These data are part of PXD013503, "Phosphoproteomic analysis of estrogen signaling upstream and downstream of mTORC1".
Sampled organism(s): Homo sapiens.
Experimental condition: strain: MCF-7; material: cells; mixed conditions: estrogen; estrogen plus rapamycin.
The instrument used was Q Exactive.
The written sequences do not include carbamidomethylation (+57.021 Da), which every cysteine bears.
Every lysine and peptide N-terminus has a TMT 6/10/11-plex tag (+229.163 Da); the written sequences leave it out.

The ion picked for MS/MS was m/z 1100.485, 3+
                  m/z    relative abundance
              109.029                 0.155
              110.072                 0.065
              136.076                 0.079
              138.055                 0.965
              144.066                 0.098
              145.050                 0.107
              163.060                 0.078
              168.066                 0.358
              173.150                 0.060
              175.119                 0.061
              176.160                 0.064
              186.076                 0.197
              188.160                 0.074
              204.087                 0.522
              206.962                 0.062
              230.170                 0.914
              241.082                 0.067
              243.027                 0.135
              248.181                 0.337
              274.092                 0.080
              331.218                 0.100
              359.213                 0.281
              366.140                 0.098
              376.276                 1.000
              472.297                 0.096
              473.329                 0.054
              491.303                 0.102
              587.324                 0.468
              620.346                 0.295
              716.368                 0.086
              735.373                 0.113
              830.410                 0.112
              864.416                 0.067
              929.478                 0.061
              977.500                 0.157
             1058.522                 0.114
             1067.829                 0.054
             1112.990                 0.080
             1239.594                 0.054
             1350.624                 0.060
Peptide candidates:
- ELDENVEYEERES[+79.9663]EFDIEDEDK (prob. 0.95)
Mods: phosphorylation on S13
Formula: C131[13C]8H210N29[15N]2O59P
Theoretical neutral mass: 3298.4332 Da
Explained intensity: 54%
Protein's organism: Homo sapiens
Interpreted peaks: {"136.076": "Imm-Y", "230.170": "intact tag", "331.218": "a_1", "359.213": "b_1", "376.276": "y_1", "472.297": "b_2", "491.303": "y_2", "587.324": "b_3", "620.346": "y_3", "716.368": "b_4", "735.373": "y_4", "830.410": "b_5", "864.416": "y_5", "929.478": "b_6", "977.500": "y_6", "1058.522": "b_7", "1067.829": "parent-H3PO4^3", "1112.990": "b_16-H3PO4^2", "1239.594": "y_8", "1350.624": "b_9"}